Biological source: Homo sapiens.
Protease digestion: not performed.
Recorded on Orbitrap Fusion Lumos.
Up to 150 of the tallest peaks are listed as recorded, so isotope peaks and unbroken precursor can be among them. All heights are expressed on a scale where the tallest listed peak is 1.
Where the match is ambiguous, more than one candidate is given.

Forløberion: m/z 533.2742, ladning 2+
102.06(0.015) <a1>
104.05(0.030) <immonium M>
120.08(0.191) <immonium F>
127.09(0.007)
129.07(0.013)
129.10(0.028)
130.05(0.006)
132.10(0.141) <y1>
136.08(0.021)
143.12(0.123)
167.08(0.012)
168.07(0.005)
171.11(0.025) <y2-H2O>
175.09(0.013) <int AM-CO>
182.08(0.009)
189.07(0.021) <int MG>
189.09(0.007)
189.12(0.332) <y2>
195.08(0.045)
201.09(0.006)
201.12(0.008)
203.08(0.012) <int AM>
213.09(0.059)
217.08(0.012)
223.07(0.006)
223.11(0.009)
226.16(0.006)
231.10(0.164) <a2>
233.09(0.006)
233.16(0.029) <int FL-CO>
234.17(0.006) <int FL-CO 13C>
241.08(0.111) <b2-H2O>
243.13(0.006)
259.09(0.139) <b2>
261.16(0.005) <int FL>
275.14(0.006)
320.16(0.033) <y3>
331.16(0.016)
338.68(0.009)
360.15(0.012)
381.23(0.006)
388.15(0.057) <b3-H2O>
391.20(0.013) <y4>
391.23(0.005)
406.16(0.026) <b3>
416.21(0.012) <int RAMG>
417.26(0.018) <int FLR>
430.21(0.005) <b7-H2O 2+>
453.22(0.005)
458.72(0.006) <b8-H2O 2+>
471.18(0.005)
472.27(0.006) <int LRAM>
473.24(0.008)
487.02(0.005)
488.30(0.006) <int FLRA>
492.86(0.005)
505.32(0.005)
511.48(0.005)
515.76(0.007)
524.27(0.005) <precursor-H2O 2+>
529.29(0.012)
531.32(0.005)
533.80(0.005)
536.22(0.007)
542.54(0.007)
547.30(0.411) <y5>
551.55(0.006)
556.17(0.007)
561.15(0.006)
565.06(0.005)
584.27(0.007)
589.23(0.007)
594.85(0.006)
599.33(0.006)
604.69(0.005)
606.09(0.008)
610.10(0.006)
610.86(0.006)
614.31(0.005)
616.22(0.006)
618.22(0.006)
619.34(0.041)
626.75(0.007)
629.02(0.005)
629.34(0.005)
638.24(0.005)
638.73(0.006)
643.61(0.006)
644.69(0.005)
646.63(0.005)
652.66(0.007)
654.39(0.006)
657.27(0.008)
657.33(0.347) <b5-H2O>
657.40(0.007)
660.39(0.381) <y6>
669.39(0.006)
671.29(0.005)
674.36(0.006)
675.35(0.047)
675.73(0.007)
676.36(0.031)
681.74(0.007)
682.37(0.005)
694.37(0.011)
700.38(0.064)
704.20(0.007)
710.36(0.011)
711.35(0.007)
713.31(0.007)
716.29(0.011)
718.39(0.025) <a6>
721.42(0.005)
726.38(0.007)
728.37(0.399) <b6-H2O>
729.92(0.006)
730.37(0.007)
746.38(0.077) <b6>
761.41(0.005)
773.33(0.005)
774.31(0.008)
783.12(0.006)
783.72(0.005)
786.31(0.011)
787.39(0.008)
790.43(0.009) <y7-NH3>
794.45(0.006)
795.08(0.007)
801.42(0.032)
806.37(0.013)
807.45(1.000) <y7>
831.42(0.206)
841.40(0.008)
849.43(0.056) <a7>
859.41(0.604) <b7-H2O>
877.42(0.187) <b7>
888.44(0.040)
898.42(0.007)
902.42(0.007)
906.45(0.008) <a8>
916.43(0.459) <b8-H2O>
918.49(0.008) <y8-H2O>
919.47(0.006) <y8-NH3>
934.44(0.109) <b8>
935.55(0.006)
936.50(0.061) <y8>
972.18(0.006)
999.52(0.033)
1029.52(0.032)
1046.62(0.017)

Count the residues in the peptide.
Residues: 9.

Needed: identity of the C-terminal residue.
L/I, leucine or isoleucine.

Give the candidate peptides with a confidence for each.
* EEFLRAMGL	confident

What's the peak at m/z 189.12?
The signal at m/z 189.12 is annotated y2: the last 2 residues (GL), charge 1+.

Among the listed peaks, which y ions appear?
y1, y2, y3, y4, y5, y6, y7 and y8.